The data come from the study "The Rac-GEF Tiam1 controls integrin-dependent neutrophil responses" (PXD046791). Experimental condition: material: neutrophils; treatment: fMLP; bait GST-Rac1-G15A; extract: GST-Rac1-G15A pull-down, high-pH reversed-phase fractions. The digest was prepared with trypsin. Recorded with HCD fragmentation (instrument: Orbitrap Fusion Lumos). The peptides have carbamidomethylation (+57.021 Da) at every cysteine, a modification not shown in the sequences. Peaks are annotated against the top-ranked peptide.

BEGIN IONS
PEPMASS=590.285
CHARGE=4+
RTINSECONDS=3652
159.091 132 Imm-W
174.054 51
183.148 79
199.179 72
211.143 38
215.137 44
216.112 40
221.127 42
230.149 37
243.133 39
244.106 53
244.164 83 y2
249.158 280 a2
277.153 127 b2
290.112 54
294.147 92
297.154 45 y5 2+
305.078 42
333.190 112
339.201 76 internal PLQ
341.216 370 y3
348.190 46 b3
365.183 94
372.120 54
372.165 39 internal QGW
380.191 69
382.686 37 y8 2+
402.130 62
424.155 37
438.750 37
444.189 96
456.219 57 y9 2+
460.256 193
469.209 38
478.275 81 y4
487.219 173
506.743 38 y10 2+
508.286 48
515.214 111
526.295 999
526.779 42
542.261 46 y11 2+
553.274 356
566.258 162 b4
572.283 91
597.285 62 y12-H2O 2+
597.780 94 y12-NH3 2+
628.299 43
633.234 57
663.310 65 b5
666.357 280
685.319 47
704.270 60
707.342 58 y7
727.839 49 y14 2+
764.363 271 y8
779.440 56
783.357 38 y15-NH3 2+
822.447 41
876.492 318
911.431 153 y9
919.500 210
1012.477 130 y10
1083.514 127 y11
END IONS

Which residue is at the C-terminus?
Lysine, written K.

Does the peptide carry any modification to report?
Yes, specifically dioxidation on W4.

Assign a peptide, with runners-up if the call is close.
YIAW(diox)PLQGWQATFGGGDHPPK
Probability correct: 90%
Competing matches: -

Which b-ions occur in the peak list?
b2, b3, b4 and b5.

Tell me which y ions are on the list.
y2, y3, y4, y5, y7, y8, y9, y10, y11 and y14.

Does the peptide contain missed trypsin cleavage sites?
None present.